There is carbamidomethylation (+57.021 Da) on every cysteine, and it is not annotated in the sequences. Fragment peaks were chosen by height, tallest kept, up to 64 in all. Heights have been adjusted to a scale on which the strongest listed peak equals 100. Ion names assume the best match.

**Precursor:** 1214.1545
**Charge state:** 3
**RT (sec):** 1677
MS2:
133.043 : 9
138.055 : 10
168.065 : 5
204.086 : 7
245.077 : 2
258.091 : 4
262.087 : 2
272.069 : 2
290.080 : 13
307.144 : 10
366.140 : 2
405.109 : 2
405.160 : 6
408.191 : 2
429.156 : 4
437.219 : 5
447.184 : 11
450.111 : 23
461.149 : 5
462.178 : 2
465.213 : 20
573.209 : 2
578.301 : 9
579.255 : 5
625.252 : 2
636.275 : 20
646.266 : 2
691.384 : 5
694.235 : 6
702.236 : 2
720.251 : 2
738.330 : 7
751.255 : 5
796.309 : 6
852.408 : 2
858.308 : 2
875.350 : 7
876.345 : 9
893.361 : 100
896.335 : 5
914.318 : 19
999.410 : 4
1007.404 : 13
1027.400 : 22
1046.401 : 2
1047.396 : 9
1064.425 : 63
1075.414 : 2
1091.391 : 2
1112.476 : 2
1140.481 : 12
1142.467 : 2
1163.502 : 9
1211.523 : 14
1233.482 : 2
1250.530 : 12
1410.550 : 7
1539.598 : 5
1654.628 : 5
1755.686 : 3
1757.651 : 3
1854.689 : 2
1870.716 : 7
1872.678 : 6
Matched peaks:
mz,ion
307.144,y2 +CK
408.191,y3 +T
465.213,y4 +G
579.255,y5 +N
636.275,y6 +G
796.309,y7 +C
893.361,y8 +P
447.184,y8^2
1007.404,y9 +N
1064.425,y10 +G
1163.502,y11 +V
1250.530,y12 +S
1410.550,y13 +C
1539.598,y14 +E
1654.628,y15 +D
1755.686,y16 +T
1870.716,y17 +D
290.080,b2 +CE
450.111,b3 +C
694.235,b5 +PF
751.255,b6 +G
914.318,b7 +Y
1027.400,b8 +I
1140.481,b9 +L
1211.523,b10 +A
875.350,y8-H2O
1047.396,y10-NH3
272.069,b2-H2O
133.043,a1
262.087,a2
999.410,a8
245.077,int(DE)
258.091,int(CP)
405.109,int(DEC)
405.160,int(CPF)
429.156,int(GNPC)
461.149,int(GNEC)
462.178,int(CPFG)
578.301,int(PFGYI)
691.384,int(PFGYIL)
Hits:
1. CECPFGYILAGNECVDTDECSVGNPCGNGTCK, 0.90
Monoisotopic mass: 3639.4139 Da | Precursor mass error: +7.6 ppm | Cleavages seen: 24 of 31 | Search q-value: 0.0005 | Measured neutral mass: 3639.442 Da | Order not shown by the fragments: C1-E2, P4-F5, G11-V15, C31-K32

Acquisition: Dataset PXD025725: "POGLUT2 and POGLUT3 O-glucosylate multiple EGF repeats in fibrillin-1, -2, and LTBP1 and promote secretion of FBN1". The sample was prepared from Homo sapiens. Conditions of this sample: strain: HEK293T; material: recombinant protein purified from conditioned medium; genotype: wild type; protein: FBN1 C-terminal fragment. The protein sample was treated with trypsin for digestion. Acquisition: HCD on Q Exactive.